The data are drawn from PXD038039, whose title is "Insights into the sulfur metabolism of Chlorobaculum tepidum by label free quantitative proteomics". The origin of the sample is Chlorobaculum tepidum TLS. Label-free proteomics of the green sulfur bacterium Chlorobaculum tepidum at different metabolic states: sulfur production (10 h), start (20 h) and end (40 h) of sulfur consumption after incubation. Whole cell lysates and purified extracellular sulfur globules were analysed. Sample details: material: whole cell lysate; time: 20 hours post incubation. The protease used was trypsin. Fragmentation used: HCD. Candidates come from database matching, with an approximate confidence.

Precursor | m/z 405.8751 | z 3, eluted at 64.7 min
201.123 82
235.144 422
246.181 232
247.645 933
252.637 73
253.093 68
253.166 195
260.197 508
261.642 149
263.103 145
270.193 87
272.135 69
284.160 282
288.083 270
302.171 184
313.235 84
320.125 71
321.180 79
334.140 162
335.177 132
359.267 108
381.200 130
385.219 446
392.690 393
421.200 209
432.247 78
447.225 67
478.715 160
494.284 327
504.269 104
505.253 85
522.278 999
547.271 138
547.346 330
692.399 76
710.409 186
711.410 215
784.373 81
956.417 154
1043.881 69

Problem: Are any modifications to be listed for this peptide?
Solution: Negative.

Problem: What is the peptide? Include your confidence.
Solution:
1. IRDHFDGDLK (prob. 99%)

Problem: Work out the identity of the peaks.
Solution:
b4	522.278
y2	260.197
b3	385.219
b6++	392.690
a4	494.284
DGD internal	288.083
b7++	421.200
b2-NH3	253.166
b8++	478.715
b8	956.417
b4++	261.642
FD internal	263.103
y5	547.271
b5++	335.177
b4-H2O	504.269
b2	270.193
b4-NH3	505.253
b6	784.373
y4	432.247
b4-H2O++	252.637
FDG internal	320.125
RD internal	272.135
DH internal	253.093

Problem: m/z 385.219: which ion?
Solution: The peak at m/z 385.219 is the ion b3, which here means the first 3 residues (IRD), charge 1+.

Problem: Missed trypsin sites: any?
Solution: The peptide has 1, after R2.

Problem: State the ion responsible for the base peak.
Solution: m/z 522.278, ion b4, the first 4 residues (IRDH), charge 1+.

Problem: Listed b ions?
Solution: b2, b3, b4, b5, b6, b7 and b8.